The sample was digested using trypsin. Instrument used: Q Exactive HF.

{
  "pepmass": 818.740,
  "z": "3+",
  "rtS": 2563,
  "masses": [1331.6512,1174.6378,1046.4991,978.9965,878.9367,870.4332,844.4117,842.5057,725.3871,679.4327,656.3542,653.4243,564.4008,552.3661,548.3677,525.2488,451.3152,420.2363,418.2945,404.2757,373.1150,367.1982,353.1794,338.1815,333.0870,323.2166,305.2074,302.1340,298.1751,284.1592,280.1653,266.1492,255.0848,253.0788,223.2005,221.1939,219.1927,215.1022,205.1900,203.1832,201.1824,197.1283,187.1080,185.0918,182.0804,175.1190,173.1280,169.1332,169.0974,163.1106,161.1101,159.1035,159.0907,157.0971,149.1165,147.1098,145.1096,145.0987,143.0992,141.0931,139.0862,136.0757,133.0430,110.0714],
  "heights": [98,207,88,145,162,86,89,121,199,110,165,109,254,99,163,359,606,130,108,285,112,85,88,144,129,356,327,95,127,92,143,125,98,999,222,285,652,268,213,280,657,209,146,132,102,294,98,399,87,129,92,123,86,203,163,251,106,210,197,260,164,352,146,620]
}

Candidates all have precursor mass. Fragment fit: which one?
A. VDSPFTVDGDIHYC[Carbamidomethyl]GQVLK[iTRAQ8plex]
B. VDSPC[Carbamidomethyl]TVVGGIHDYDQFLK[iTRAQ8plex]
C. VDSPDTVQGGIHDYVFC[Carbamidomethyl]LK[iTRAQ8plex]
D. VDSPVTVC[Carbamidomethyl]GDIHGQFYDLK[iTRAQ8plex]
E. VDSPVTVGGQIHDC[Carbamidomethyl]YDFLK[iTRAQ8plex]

D, namely VDSPVTVC[Carbamidomethyl]GDIHGQFYDLK[iTRAQ8plex]. b and y ion matches: 4 for A, 4 for B, 4 for C, 9 for D and 6 for E.

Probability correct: 0.99
Assigned peaks: 110.07 imm(H), 133.04 imm(C(cam)), 136.08 imm(Y), 187.11 a2, 215.10 b2, 266.15 internal SPV-H2O, 280.17 internal PVT-H2O, 284.16 internal SPV, 298.18 internal PVT, 302.13 b3, 333.09 internal C[Carbamidomethyl]GD, 451.32 y1, 564.40 y2, 656.35 y8++, 679.43 y3, 870.43 y12-NH3++, 878.94 y12++, 979.00 y14++, 1174.64 y7